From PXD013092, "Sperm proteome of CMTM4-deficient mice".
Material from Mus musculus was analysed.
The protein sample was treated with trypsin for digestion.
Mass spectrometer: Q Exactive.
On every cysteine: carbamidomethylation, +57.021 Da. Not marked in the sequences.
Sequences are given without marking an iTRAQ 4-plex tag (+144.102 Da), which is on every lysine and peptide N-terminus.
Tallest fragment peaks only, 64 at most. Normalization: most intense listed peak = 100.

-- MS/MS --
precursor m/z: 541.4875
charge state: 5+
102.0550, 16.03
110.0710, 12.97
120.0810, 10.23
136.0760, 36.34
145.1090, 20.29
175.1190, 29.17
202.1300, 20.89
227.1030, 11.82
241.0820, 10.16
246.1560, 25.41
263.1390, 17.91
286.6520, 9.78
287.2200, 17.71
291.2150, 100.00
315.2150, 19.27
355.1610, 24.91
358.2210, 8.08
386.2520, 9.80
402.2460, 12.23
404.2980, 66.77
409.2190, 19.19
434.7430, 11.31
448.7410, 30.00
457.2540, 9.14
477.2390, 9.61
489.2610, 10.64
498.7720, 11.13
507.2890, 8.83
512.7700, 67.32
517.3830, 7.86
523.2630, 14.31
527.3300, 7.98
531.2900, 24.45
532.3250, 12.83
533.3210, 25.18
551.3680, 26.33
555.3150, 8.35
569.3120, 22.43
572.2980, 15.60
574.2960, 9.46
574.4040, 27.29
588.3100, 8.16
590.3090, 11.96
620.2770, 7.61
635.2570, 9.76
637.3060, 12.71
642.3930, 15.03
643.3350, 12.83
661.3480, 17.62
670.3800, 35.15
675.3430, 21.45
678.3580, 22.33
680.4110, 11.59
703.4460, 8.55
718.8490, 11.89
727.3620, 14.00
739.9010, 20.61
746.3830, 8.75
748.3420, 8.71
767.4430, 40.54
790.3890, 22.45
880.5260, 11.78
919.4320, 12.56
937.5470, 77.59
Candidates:
* QLFHPEQLITGKEDAANNYAR - near certain
Mods: only the fixed ones | Chemical formula: C114[13C]6H187N33[15N]2O36 | Mass error: -0.3 ppm | Intensity explained: 36% | Measured neutral mass: 2702.401 Da
What each peak is: b7++ 512.7700, Imm-Y 136.0760, b4 670.3800, b6++ 448.7410, y1 175.1190, y2 246.1560, b3 533.3210, int. PEQ 355.1610, b8++ 569.3120, intact tag 145.1090, y3 409.2190, Imm-E 102.0550, y4 523.2630, y12++ 727.3620, Imm-H 110.0710, y5 637.3060, y12-NH3++ 718.8490, Imm-F 120.0810, b2 386.2520, int. GKED 574.2960, int. KEDA 588.3100, y5-NH3 620.2770